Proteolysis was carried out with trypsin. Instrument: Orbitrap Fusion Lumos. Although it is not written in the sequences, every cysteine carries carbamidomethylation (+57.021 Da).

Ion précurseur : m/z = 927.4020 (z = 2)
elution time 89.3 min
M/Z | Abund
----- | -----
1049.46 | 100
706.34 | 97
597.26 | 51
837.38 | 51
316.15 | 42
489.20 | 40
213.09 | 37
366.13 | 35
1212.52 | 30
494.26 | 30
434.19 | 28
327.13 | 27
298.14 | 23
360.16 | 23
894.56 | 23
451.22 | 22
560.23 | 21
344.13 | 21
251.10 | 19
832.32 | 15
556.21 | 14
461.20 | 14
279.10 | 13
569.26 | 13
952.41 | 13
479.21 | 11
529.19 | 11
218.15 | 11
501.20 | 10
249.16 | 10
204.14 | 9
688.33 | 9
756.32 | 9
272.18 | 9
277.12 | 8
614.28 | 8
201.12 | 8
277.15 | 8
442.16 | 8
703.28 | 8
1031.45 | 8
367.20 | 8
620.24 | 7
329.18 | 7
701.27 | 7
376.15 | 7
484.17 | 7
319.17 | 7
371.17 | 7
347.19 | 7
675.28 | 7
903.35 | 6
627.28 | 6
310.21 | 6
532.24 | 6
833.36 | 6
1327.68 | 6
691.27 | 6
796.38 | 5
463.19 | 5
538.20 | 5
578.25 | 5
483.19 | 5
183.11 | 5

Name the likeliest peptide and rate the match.
LSDYYYPDMPN[+0.9840]FEAK
ID confidence: 98%
Other contenders: none in contention

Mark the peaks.
y2 +AK = 218.15, y3 +E = 347.19, y4 +F = 494.26, y6 +PN[+0.9840] = 706.34, y7 +M = 837.38, y8 +D = 952.41, y9 +P = 1049.46, y10 +Y = 1212.52, b2 +LS = 201.12, b3 +D = 316.15, b4 +Y = 479.21, y3-H2O = 329.18, y6-H2O = 688.33, y9-H2O = 1031.45, b2-H2O = 183.11, b3-H2O = 298.14, b4-H2O = 461.20, a4 = 451.22, int(PD) = 213.09, int(DY-CO) = 251.10, int(FE) = 277.12, int(DY) = 279.10, int(YY) = 327.13, int(PDM) = 344.13, int(PN[+0.9840]F) = 360.16, int(SDY) = 366.13, int(YPD) = 376.15, int(DYY) = 442.16, int(PN[+0.9840]FE) = 489.20, int(SDYY) = 529.19, int(PDMPN[+0.9840]) = 556.21, int(PN[+0.9840]FEA) = 560.23, int(PDMPN[+0.9840]F) = 703.28

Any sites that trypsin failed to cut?
No, none.